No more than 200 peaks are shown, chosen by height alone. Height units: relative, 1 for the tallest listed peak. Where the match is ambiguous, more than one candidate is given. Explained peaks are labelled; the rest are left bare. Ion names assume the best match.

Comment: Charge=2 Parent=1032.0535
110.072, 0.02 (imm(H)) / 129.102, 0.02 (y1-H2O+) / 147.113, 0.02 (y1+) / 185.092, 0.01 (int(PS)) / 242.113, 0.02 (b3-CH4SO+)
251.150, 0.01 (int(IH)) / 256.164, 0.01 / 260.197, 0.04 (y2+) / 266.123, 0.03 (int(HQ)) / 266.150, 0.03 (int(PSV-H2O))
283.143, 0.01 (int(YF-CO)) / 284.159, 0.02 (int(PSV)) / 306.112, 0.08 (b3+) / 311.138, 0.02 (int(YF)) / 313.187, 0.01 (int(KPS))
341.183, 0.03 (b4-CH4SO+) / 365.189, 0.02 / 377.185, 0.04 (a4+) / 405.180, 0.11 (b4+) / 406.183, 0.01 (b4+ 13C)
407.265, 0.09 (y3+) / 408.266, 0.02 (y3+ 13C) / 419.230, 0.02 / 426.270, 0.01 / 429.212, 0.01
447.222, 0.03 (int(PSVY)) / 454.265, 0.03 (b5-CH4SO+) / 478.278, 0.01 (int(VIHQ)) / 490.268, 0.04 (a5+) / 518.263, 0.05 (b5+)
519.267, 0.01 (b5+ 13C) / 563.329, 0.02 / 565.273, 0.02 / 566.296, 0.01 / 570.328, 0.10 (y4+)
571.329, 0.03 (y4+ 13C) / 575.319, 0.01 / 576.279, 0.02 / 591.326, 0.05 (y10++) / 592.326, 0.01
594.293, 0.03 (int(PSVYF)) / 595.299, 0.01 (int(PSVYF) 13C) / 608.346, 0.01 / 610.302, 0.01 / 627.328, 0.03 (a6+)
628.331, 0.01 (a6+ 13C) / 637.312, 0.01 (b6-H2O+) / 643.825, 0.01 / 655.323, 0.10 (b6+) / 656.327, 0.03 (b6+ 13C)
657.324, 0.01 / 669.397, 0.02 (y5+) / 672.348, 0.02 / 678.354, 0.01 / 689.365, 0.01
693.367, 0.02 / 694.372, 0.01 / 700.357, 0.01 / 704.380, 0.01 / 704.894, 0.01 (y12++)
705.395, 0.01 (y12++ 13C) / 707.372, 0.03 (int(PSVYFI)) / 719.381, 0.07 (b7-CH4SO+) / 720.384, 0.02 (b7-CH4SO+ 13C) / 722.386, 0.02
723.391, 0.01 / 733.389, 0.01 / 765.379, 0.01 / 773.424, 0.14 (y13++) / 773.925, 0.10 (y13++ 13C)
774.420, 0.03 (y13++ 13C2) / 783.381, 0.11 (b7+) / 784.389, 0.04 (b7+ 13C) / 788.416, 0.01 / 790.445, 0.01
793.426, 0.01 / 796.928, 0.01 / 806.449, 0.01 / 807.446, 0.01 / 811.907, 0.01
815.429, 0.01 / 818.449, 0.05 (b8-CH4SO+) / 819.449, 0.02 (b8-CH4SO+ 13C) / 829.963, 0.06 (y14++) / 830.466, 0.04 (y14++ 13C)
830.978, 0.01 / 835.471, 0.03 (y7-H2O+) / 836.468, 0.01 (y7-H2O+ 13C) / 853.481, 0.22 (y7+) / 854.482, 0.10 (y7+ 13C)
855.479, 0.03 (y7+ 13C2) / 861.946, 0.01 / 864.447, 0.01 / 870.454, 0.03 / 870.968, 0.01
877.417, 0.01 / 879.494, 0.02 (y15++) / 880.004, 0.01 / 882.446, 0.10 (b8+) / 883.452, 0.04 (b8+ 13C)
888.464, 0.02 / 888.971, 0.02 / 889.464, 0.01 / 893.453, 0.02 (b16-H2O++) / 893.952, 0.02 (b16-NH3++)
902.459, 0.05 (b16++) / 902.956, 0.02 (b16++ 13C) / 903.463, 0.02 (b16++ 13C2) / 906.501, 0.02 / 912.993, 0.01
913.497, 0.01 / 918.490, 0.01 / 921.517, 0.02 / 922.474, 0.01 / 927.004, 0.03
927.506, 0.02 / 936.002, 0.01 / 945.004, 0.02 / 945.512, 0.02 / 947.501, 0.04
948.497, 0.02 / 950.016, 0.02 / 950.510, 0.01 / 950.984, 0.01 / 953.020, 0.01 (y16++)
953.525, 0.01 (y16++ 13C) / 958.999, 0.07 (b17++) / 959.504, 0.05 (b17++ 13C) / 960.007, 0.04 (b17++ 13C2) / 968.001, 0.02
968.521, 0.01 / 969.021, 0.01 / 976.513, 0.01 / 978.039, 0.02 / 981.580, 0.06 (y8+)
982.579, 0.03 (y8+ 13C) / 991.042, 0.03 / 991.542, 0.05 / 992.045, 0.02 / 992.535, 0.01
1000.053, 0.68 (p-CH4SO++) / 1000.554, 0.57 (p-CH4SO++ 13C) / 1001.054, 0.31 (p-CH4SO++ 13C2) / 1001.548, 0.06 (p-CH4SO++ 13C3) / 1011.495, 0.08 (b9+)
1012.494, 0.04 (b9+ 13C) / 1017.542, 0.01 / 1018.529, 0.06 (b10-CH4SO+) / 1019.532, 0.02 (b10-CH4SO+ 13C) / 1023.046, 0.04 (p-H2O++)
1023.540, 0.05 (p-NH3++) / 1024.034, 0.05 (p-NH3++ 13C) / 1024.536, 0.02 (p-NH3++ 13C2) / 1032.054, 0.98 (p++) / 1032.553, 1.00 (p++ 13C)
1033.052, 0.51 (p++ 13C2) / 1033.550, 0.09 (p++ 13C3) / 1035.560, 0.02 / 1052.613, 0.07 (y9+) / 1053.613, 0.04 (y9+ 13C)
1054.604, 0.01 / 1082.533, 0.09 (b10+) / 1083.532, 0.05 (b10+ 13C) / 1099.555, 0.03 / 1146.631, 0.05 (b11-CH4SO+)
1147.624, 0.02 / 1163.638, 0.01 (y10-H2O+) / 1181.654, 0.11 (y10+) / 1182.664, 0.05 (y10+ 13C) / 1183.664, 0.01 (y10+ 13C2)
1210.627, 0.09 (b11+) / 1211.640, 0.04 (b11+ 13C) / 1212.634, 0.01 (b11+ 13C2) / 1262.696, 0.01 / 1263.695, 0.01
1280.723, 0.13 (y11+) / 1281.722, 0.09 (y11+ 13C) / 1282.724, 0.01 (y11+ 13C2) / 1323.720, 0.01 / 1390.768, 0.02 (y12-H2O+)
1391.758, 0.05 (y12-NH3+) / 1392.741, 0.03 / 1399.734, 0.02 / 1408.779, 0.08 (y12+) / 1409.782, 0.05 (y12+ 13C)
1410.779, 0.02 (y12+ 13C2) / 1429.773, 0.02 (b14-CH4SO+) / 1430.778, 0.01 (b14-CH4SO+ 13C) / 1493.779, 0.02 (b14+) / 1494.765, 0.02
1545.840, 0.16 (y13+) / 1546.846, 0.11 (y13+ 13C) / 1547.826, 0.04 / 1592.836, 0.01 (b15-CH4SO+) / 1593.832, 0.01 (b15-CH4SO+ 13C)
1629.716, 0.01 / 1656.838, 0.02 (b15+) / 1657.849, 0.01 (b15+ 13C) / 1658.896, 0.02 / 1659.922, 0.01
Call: TGM(+15.99)VIHQVEAKPSVYFIK 99%
PTMs: oxidation on M3 | Precursor error: +0.2 ppm | Matched intensity: 89% | Neutral mass: 2062.092 Da

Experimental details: Organism: Homo sapiens. Peptides were produced with trypsin as the protease. Fragmentation method: HCD.